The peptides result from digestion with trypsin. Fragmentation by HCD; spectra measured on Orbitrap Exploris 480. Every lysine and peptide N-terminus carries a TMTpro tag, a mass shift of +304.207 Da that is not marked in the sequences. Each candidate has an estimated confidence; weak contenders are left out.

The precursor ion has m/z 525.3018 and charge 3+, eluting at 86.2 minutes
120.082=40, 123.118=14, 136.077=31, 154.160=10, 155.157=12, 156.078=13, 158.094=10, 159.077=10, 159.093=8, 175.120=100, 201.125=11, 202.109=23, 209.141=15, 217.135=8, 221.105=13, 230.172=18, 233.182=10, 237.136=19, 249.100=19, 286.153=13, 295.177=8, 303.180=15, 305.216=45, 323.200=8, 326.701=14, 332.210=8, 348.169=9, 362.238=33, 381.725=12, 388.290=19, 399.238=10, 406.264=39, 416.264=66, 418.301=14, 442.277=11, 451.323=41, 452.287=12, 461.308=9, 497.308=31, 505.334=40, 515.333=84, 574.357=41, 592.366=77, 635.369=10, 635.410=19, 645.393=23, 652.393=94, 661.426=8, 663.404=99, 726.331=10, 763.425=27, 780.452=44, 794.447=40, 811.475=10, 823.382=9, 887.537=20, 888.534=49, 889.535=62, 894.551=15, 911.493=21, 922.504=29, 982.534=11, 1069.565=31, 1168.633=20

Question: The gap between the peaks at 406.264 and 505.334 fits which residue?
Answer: Difference 99.070, in line with valine (V) (residue mass 99.068).

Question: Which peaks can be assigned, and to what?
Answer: 175.120 -> y1; 663.404 -> b4; 652.393 -> y5; 515.333 -> y4; 592.366 -> b3; 416.264 -> y3; 305.216 -> intact tag; 780.452 -> y6; 574.357 -> b3-H2O; 794.447 -> b5; 505.334 -> b2; 406.264 -> b1; 1069.565 -> y9; 922.504 -> b6; 763.425 -> y6-NH3; 645.393 -> b4-H2O; 911.493 -> y7; 1168.633 -> y10; 237.136 -> int(HV); 635.410 -> a4; 209.141 -> int(HV-CO); 303.180 -> y2; 326.701 -> y5^2+; 286.153 -> y2-NH3; 982.534 -> y8; 158.094 -> y1-NH3; 399.238 -> y3-NH3; 159.077 -> int(SA); 635.369 -> y5-NH3

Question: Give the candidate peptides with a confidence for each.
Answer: TVSAMQHVLQR (confidence 99%)

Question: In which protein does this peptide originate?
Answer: Pyridoxal kinase (Pdxk, Q8K183), residues 259 to 269.